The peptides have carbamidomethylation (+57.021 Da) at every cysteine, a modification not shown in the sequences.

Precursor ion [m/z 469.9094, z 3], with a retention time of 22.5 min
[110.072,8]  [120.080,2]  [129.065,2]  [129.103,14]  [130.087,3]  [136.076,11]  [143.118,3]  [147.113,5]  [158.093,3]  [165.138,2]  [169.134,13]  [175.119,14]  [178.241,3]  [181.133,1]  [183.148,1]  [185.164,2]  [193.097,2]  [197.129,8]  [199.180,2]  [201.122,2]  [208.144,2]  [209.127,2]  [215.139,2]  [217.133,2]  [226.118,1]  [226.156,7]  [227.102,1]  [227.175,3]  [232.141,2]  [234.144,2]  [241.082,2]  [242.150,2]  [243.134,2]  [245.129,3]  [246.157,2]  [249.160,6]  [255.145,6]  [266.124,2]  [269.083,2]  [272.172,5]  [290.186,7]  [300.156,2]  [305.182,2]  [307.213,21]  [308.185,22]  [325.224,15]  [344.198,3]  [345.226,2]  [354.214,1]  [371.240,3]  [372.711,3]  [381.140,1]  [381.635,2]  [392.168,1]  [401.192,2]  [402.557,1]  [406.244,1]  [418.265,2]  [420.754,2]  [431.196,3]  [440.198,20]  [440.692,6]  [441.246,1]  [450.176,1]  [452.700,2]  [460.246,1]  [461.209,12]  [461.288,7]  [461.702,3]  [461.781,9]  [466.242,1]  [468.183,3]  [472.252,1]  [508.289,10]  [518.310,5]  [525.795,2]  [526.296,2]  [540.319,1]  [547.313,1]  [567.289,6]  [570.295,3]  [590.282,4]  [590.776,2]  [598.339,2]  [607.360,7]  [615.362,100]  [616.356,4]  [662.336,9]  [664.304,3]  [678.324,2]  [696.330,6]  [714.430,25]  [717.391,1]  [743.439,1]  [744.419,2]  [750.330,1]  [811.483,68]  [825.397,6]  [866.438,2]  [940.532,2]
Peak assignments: 175.119 y_1 | 232.141 y_2 | 345.226 y_3 | 508.289 y_4 | 607.360 y_5 | 744.419 y_6 | 372.711 y_6++ | 940.532 y_8 | 402.557 y_10+++ | 468.183 b_4 | 664.304 b_6 | 401.192 b_7++ | 158.093 y_1-NH3 | 526.296 y_9-NH3++ | 450.176 b_4-H2O | 110.072 imm. H | 136.076 imm. Y
Match: SDHQPVHVYLGR
Confidence: 90%
Also possible: n/a
Monoisotopic mass: 1406.7055 Da
Share of listed intensity explained: 13%
Bond coverage: 8 of 11
Measured neutral mass: 1406.706 Da
Cleavage: one end was not made by the enzyme
Residues the ladder does not order: S1-D2, H3-Q4, P5-V6

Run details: The material is from Moorella thermoacetica ATCC 39073. Experimental condition: strain: ATCC 39073. Peptides were generated by digestion with trypsin. Acquisition details: instrument Orbitrap Fusion Lumos, fragmentation HCD.